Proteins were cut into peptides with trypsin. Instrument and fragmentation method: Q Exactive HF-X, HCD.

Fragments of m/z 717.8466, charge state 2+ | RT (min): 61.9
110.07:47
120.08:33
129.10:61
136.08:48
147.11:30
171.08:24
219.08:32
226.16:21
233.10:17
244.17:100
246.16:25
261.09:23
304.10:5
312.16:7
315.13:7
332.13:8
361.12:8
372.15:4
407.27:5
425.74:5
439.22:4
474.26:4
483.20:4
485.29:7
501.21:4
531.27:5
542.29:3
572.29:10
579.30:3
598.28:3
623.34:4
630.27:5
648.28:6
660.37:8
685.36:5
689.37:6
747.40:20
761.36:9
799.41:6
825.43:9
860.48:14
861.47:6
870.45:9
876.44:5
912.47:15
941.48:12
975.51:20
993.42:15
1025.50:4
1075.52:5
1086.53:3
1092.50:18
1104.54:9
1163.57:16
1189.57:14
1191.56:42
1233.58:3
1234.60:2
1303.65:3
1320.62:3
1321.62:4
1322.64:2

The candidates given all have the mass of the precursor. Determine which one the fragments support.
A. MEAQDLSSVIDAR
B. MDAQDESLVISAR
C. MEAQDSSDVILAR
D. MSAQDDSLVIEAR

MEAQDLSSVIDAR, listed as A. Matched b and y fragment ions: 9 for A, 2 for B, 6 for C and 3 for D.

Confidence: firm, 99%
Ion assignments: y2 at 246.16, y4 at 474.26, y6 at 660.37, y7 at 747.40, y8 at 860.48, y9 at 975.51, y12 at 1303.65, b2 at 261.09, b3 at 332.13, a2 at 233.10